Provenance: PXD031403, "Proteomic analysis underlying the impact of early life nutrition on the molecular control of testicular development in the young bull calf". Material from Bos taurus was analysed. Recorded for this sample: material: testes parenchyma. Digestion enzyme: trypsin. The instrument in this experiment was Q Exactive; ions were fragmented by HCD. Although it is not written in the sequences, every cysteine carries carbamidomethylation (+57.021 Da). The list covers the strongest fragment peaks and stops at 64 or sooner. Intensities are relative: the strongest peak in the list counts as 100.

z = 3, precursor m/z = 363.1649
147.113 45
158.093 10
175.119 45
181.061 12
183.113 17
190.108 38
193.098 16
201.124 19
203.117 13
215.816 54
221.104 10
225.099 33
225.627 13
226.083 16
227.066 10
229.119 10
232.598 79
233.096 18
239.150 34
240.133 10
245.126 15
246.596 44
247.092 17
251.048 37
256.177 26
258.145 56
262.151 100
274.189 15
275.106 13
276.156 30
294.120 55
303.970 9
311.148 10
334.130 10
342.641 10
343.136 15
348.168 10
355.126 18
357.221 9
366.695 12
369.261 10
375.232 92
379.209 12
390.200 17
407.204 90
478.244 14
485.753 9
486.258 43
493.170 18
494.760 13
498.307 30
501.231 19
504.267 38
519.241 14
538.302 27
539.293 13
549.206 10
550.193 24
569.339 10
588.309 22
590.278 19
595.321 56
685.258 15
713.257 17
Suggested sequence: [Gln->pyro-Glu]-QDEHGYISR
Match probability: 99%
Mods: cyclisation to pyroglutamate on the N-terminus; Chemical formula: C46H66N14O17; Calculated monoisotopic mass: 1086.4730 Da; Intensity explained: 28%; Cleavages seen: 7 of 8; Source protein: Heat shock protein beta-1 (HSPB1, Q3T149); Residues: 124-132; Organism: Bos taurus; Residues the ladder does not order: Q1-D2
Interpreted peaks: 262.15 y2, 375.23 y3, 595.32 y5, 175.12 y1, 538.30 y4, 550.19 b5, 493.17 b4, 247.09 b4(2+), 713.26 b6, 685.26 a6, 245.13 y2-NH3, 366.70 y6(2+), 158.09 y1-NH3, 227.07 b2, 357.22 y3-H2O